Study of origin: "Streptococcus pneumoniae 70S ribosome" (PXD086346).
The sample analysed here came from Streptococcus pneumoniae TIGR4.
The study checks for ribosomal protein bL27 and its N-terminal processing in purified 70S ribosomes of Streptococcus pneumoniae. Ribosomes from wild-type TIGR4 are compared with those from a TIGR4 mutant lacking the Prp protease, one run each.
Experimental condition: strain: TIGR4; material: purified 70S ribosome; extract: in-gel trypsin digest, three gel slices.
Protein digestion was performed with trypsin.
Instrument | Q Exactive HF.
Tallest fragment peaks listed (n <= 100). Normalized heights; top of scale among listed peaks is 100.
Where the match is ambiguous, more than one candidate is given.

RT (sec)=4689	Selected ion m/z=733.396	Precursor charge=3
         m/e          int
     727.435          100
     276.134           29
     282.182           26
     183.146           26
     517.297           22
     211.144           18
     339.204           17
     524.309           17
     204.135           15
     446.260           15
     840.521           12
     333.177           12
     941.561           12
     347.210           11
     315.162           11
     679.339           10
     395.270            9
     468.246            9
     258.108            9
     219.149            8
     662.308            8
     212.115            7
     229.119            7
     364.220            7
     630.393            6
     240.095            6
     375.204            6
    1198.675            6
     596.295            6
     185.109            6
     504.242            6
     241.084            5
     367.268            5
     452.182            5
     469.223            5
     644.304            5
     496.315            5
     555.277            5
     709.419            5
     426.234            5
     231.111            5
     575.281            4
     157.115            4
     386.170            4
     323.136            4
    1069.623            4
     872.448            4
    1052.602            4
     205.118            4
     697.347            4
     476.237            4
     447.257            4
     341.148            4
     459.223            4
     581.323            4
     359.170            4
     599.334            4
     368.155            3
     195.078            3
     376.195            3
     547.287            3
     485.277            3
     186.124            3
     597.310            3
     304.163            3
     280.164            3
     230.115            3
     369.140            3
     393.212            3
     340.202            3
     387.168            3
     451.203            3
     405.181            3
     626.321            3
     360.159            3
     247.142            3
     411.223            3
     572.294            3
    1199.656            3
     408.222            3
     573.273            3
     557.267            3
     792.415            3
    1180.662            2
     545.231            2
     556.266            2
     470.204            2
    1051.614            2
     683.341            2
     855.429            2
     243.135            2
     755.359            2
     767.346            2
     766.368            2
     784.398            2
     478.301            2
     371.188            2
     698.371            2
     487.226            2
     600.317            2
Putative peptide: AGFVEASPIQEQTIPLALEGK [99%]
PTMs: none
Chemical formula: C99H160N24O32
Share of listed intensity explained: 65%
Bond coverage: 15 of 20
From protein: DEAD-box ATP-dependent RNA helicase CshA (cshA, P0A4D7)
Precursor neutral mass: 2197.166 Da
Fragment annotation:
y2: 204.135
y3: 333.177
y4: 446.260
y5: 517.297
y7: 727.435
y7^2: 364.220
y8: 840.521
y9: 941.561
y10: 1069.623
y11: 1198.675
b3: 276.134
b4: 375.204
b5: 504.242
b6: 575.281
b7: 662.308
b9: 872.448
y2-H2O: 186.124
y3-H2O: 315.162
y7-H2O: 709.419
y10-H2O: 1051.614
y10-NH3: 1052.602
y11-H2O: 1180.662
b6-H2O: 557.267
b7-H2O: 644.304
a4: 347.210
a6: 547.287
internal PI: 211.144
internal FV-CO: 219.149
internal VE: 229.119
internal QT: 230.115
internal LE: 243.135
internal FV: 247.142
internal QE: 258.108
internal PLA: 282.182
internal GFV: 304.163
internal PIQ: 339.204
internal SPIQ: 426.234
internal PIQE: 468.246
internal PLALE: 524.309
internal PIQEQT: 697.347